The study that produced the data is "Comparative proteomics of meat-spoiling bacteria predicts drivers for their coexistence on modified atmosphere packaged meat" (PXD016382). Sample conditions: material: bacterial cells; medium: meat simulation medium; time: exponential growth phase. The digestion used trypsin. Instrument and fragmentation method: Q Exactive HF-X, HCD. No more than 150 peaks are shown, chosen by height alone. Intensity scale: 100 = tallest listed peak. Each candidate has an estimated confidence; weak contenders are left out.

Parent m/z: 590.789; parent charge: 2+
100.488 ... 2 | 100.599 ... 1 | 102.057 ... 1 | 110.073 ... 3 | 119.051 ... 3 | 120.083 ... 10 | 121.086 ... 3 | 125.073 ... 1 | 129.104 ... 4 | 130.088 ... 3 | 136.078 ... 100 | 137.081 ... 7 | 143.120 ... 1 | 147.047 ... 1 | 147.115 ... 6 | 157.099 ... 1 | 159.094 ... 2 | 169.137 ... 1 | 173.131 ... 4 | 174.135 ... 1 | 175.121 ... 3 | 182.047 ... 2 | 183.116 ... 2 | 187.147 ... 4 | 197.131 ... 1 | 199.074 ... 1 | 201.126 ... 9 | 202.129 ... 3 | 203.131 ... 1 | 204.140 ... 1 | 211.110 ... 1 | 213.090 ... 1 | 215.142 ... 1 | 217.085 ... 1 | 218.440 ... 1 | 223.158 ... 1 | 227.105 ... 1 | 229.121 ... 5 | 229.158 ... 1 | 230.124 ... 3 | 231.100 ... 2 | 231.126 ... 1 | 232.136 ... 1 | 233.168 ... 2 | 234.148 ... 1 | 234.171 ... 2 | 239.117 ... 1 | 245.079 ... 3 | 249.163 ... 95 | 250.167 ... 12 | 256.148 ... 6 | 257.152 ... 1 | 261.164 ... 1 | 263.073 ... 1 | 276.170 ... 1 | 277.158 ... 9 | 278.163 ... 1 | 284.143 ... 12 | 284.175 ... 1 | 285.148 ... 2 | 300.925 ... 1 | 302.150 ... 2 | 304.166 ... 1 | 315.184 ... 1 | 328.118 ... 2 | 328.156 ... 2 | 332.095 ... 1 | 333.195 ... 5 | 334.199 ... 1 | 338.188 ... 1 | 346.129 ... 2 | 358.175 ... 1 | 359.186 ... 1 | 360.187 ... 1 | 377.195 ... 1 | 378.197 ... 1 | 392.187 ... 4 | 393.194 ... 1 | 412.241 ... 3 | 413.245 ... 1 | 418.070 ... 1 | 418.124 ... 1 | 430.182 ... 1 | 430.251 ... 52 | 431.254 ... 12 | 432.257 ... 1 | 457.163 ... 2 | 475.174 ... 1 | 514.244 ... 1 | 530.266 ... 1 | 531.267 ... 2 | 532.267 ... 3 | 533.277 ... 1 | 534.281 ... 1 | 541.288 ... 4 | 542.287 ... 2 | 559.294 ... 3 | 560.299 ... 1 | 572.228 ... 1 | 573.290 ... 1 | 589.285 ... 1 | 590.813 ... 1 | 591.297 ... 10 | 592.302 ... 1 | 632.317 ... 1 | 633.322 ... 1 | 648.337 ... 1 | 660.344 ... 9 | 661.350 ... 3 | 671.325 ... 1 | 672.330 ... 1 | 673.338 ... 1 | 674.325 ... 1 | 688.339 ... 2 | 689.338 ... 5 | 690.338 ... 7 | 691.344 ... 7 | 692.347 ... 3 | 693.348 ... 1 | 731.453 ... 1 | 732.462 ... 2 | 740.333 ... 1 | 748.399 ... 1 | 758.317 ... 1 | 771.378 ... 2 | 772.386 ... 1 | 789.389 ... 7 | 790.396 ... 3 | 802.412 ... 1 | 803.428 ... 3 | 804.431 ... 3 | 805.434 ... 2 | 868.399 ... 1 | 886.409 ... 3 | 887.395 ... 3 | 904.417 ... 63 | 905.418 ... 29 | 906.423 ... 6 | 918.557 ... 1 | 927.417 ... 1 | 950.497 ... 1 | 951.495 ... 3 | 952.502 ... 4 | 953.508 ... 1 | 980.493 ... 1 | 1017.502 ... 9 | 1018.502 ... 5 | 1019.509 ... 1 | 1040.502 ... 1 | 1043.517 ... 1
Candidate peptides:
- YIDETEPWK (0.99)
Chemical formula: C55H77N11O18
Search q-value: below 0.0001
Identified fragments:
Y immonium: 136.078
a2: 249.163
y7: 904.417
y3: 430.251
y7 13C: 905.418
int. PW: 284.143
a2 13C: 250.167
y3 13C: 431.254
b2: 277.158
y8: 1017.502
y5: 660.344
int. ID-CO: 201.126
y6: 789.389
Y immonium 13C: 137.081
y1: 147.115
int. PW-CO: 256.148
y7 13C2: 906.423
int. ID: 229.121
y8 13C: 1018.502
y2: 333.195
b3: 392.187
y1-H2O: 129.104
y4-H2O: 541.288
y3-H2O: 412.241
y6 13C: 790.396
y4: 559.294
y7-H2O: 886.409
int. DE: 245.079
y1-NH3: 130.088
y5 13C: 661.350
y7-NH3: 887.395
y6-H2O: 771.378
y4-H2O 13C: 542.287
int. DET-H2O: 328.118
int. DET: 346.129
int. PW 13C: 285.148
int. ET: 231.100
int. TEP: 328.156
W immonium: 159.094
int. DETE: 475.174
b2 13C: 278.163
int. DE-CO: 217.085
y3 13C2: 432.257
int. PW-CO 13C: 257.152
y8 13C2: 1019.509
int. ET-H2O: 213.090
E immonium: 102.057
y4 13C: 560.299
int. EP: 227.105
y3-H2O 13C: 413.245
y2 13C: 334.199
b3 13C: 393.194
y2-H2O: 315.184
y6-H2O 13C: 772.386